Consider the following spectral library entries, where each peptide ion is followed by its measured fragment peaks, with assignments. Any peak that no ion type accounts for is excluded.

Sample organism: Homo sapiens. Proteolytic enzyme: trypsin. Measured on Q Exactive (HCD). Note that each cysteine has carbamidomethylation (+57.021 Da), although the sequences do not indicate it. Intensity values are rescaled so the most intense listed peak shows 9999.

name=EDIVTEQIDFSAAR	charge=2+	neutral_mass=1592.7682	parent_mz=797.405
M/Z        rel_int    ion
120.08     4092       F immonium
175.12     4709       y1
245.08     5763       b2
358.17     5315       b3
551.29     2415       y5
666.33     3779       y6
779.41     3914       y7
907.48     4089       y8
910.47     5777       b8-H2O
1036.52    4709       y9
1137.57    9999       y10
END
Probability: 0.99

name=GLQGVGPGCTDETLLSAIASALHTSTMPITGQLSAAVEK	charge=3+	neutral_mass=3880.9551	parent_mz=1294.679
M/Z        rel_int    ion
276.16     940        y2
299.17     1885       b3
356.20     5932       b4
375.23     995        y3
427.27     4560       a5
438.24     1066       b5-NH3
446.27     1629       y4
455.27     3650       b5
484.29     1468       a6
494.28     992        b6-H2O
512.29     1758       b6
517.30     1047       y5
604.34     2156       y6
717.42     918        y7
902.51     1623       y9
1003.55    2272       y10
1021.53    912        y20^2
1057.05    1383       y21^2
1213.69    9999       y12
1344.73    2290       y13
1445.75    1736       y14
1532.78    3108       y15
1633.83    3589       y16
1770.87    3762       y17
1884.00    1206       y18
END
Probability: 0.99

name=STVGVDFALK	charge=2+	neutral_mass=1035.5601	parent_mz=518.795
M/Z        rel_int    ion
72.08      7021       V immonium
74.06      1428       T immonium
84.08      2035       K-NH3 immonium
86.10      9999       L/I immonium
88.04      1246       D immonium
120.08     3838       F immonium
129.10     3608       y1-H2O
130.09     1153       y1-NH3
147.11     3630       y1
161.09     1672       a2
171.08     928        b2-H2O
189.09     1636       b2
260.20     853        y2
270.15     922        b3-H2O
478.31     590        y4
593.33     731        y5
749.43     3493       y7
848.50     1644       y8
END
Probability: 0.99